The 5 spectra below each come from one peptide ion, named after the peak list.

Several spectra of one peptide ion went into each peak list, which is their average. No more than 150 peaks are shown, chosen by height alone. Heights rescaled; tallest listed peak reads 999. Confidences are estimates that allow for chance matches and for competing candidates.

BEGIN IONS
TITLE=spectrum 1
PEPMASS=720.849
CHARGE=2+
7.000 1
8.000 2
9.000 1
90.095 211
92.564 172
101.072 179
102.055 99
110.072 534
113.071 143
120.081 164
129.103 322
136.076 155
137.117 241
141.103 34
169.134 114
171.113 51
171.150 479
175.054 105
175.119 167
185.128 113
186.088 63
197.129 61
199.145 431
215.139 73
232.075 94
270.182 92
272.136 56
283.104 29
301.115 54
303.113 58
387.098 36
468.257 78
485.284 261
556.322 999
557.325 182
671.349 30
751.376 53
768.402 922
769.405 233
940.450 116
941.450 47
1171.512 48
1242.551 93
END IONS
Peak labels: y(1)+ = 175.119 | y(4)+ = 485.284 | y(5)+ = 556.322 | y(6)+ = 671.349 | y(7)+ = 768.402 | y(9)+ = 940.450 | y(11)+ = 1171.512 | y(12)+ = 1242.551 | b(2)+ = 199.145 | b(3)+ = 270.182 | y(2)-NH3+ = 272.136 | y(4)-NH3+ = 468.257 | y(7)-NH3+ = 751.376 | a(2)+ = 171.150 | internal PV-CO = 169.134 | internal VA = 171.113 | internal AC = 175.054 | internal QG = 186.088 | internal PV = 197.129 | internal CQ = 232.075 | internal QGD = 301.115 | internal ACQ = 303.113 | Q immonium = 101.072 | y(5)+ isotope = 557.325 | y(7)+ isotope = 769.405 | y(9)+ isotope = 941.450
Sequences that fit: {"VVACQGDPDAPVNR": "99%"}

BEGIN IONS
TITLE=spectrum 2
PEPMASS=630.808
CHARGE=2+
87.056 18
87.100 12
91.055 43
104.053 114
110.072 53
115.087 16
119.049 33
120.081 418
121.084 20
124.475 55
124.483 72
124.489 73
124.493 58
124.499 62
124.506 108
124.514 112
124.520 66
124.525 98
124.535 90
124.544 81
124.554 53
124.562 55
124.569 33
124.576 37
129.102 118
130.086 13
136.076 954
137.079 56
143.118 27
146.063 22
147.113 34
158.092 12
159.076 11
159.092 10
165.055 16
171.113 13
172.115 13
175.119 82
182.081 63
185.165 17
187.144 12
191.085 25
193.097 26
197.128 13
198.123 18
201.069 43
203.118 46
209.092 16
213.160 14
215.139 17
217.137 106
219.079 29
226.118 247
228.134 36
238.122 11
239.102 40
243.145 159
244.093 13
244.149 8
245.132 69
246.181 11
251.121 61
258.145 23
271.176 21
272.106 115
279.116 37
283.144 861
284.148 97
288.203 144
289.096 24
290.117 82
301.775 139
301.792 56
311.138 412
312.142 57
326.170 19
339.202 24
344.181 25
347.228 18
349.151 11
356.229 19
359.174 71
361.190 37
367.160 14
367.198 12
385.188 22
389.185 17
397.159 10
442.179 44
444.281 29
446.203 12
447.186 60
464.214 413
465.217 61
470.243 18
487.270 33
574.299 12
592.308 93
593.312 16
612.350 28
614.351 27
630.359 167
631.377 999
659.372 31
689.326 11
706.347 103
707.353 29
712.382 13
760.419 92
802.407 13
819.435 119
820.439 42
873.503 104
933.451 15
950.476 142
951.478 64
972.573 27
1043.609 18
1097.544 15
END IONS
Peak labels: y(1)+ = 182.081 | y(2)+ = 239.102 | y(3)+ = 367.160 | y(4)+ = 464.214 | y(5)+ = 592.308 | y(6)+ = 706.347 | y(7)+ = 819.435 | y(8)+ = 950.476 | y(9)+ = 1097.544 | b(2)+ = 311.138 | b(3)+ = 442.179 | y(3)-H2O+ = 349.151 | y(4)-H2O+ = 446.203 | y(4)-NH3+ = 447.186 | y(6)-NH3+ = 689.326 | y(7)-NH3+ = 802.407 | y(8)-NH3+ = 933.451 | a(2)+ = 283.144 | internal PQ-CO = 198.123 | internal ML-CO = 217.137 | internal PQ = 226.118 | internal LN = 228.134 | internal NK = 243.145 | internal ML = 245.132 | internal FM-CO = 251.121 | internal FM = 279.116 | internal LNK = 356.229 | internal MLN = 359.174 | internal MLNK = 487.270 | N immonium = 87.056 | M immonium = 104.053 | F immonium = 120.081 | Y immonium = 136.076 | F immonium isotope = 121.084 | Y immonium isotope = 137.079 | internal NK isotope = 244.149 | a(2)+ isotope = 284.148 | b(2)+ isotope = 312.142 | y(4)+ isotope = 465.217 | y(5)+ isotope = 593.312 | y(6)+ isotope = 707.353 | y(7)+ isotope = 820.439 | y(8)+ isotope = 951.478
Sequences that fit: {"YFMLNKPQGY": "99%"}

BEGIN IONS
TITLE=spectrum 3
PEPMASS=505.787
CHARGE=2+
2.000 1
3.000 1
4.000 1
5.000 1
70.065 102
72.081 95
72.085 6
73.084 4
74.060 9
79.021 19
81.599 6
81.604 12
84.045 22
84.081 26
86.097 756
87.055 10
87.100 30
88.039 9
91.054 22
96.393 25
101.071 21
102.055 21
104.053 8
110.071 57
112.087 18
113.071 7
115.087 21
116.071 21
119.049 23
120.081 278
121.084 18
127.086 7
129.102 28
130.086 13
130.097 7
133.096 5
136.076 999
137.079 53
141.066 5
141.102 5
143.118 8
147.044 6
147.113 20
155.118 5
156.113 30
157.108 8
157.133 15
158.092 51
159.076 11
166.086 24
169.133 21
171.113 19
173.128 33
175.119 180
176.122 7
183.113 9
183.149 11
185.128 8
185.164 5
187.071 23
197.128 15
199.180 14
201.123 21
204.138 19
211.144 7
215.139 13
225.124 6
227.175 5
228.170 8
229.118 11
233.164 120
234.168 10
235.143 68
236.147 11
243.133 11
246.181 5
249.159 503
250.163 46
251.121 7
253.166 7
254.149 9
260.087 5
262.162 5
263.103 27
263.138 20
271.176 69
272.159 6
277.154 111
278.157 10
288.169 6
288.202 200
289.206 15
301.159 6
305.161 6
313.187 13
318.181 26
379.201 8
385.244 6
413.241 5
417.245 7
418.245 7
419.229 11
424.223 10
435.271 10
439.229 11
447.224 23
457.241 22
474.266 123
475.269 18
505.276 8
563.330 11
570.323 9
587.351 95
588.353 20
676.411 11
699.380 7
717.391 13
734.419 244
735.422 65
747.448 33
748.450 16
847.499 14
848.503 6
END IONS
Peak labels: y(1)+ = 175.119 | y(2)+ = 288.202 | y(3)+ = 417.245 | y(4)+ = 474.266 | y(5)+ = 587.351 | y(6)+ = 734.419 | y(7)+ = 847.499 | b(2)+ = 277.154 | b(3)+ = 424.223 | y(1)-H2O+ = 157.108 | y(1)-NH3+ = 158.092 | y(2)-NH3+ = 271.176 | y(4)-NH3+ = 457.241 | y(5)-NH3+ = 570.323 | y(6)-NH3+ = 717.391 | a(2)+ = 249.159 | internal LG-CO = 143.118 | internal GE-CO = 159.076 | internal LG = 171.113 | internal GE = 187.071 | internal EI-CO = 215.139 | internal EI-H2O = 225.124 | internal EI = 243.133 | internal FLG = 318.181 | internal LGEI = 413.241 | internal FLGE = 447.224 | E-H2O immonium = 84.045 | L/I immonium = 86.097 | E immonium = 102.055 | R-NH3 immonium = 112.087 | F immonium = 120.081 | Y immonium = 136.076 | L/I immonium isotope = 87.100 | F immonium isotope = 121.084 | Y immonium isotope = 137.079 | y(1)+ isotope = 176.122 | a(2)+ isotope = 250.163 | b(2)+ isotope = 278.157 | y(2)+ isotope = 289.206 | y(4)+ isotope = 475.269 | y(5)+ isotope = 588.353 | y(6)+ isotope = 735.422 | y(7)+ isotope = 848.503
Sequences that fit: {"YIFLGEIR": "99%"}

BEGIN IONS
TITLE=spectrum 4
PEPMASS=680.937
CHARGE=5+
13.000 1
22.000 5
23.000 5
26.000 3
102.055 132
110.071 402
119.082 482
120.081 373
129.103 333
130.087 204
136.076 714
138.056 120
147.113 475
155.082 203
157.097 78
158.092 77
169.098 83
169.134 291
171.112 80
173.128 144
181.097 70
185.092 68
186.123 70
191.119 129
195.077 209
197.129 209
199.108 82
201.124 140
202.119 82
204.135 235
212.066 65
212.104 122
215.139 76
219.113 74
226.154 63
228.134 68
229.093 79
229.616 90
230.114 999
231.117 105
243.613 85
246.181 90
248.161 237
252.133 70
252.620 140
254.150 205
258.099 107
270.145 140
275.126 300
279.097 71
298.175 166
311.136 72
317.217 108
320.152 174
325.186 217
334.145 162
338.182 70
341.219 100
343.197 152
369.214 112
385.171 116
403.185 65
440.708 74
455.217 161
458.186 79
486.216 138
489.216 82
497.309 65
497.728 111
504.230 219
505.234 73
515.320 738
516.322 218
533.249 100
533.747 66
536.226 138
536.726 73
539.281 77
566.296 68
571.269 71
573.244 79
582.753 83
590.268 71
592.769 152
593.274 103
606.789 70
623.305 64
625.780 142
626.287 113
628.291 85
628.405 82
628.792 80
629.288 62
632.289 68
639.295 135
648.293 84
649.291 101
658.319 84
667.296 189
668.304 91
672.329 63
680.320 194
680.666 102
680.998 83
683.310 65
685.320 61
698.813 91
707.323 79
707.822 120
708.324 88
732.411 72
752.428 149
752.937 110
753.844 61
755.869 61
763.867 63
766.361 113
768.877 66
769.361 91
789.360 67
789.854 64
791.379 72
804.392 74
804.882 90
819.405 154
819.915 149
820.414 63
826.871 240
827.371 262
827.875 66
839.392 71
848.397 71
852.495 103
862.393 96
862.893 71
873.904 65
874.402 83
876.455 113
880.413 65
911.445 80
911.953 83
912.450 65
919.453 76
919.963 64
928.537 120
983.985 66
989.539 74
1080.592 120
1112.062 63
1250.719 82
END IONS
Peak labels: y(1)+ = 147.113 | y(2)+ = 248.161 | y(6)+ = 732.411 | y(8)+ = 928.537 | y(14)++ = 819.405 | y(17)++ = 983.985 | b(2)+ = 275.126 | b(3)+ = 403.185 | b(4)+ = 504.230 | b(4)++ = 252.620 | b(5)+ = 667.296 | b(5)++ = 334.145 | b(6)+ = 766.361 | b(7)+ = 880.413 | b(7)++ = 440.708 | b(8)++ = 497.728 | b(9)++ = 533.249 | b(10)++ = 590.268 | b(11)++ = 625.780 | y(1)-H2O+ = 129.103 | y(1)-NH3+ = 130.087 | b(3)-H2O+ = 385.171 | b(4)-H2O+ = 486.216 | b(4)-H2O++ = 243.613 | b(5)-H2O+ = 649.291 | b(7)-H2O+ = 862.393 | b(8)-NH3++ = 489.216 | b(16)-NH3++ = 873.904 | a(5)+ = 639.295 | internal SLP = 298.175 | internal NLP = 325.186 | internal PVEE = 455.217 | E immonium = 102.055 | H immonium = 110.071 | F immonium = 120.081 | Y immonium = 136.076 | b(4)+ isotope = 505.234 | b(9)++ isotope = 533.747 | b(11)++ isotope = 626.287 | b(5)+ isotope = 668.304 | y(14)++ isotope = 819.915 | y(14)++ 2nd isotope = 820.414 | b(16)-NH3++ isotope = 874.402
Sequences that fit: {"HHQTYVNNANAALESLPEFANLPVEELITK, carrying a potassium ion in place of a proton (+37.956 Da) at an undetermined site": "99%"}

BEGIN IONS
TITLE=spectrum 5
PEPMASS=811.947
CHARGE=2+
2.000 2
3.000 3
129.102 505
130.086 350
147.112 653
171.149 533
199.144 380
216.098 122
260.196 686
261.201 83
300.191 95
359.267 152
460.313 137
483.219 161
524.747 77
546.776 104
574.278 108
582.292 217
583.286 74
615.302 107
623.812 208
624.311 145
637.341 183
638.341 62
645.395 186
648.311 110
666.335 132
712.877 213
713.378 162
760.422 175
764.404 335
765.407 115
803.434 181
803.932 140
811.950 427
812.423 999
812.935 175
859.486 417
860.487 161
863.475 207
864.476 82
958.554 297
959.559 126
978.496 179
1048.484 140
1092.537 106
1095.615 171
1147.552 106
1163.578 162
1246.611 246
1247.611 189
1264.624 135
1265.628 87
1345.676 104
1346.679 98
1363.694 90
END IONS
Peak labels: y(1)+ = 147.112 | y(2)+ = 260.196 | y(3)+ = 359.267 | y(4)+ = 460.313 | y(6)+ = 645.395 | y(7)+ = 760.422 | y(8)+ = 859.486 | y(9)+ = 958.554 | y(10)+ = 1095.615 | y(13)++ = 712.877 | b(2)+ = 199.144 | b(3)+ = 300.191 | b(7)+ = 764.404 | b(8)+ = 863.475 | b(9)+ = 978.496 | b(10)+ = 1092.537 | b(10)++ = 546.776 | b(11)+ = 1163.578 | b(11)++ = 582.292 | b(12)+ = 1264.624 | b(13)+ = 1363.694 | y(1)-H2O+ = 129.102 | y(1)-NH3+ = 130.086 | b(6)-NH3+ = 648.311 | b(12)-H2O+ = 1246.611 | b(12)-H2O++ = 623.812 | b(13)-H2O+ = 1345.676 | a(2)+ = 171.149 | p-NH3++ = 803.434 | p++ = 811.950 | internal TN = 216.098 | y(2)+ isotope = 261.201 | b(12)-H2O++ isotope = 624.311 | y(13)++ isotope = 713.378 | b(7)+ isotope = 765.407 | p-NH3++ isotope = 803.932 | y(8)+ isotope = 860.487 | b(8)+ isotope = 864.476 | y(9)+ isotope = 959.559 | b(12)-H2O+ isotope = 1247.611 | b(12)+ isotope = 1265.628 | b(13)-H2O+ isotope = 1346.679
Sequences that fit: {"VVTNNHVVDNATVIK": "99%"}

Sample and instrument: Taxonomy: Escherichia coli. MS2 fragmentation method: HCD.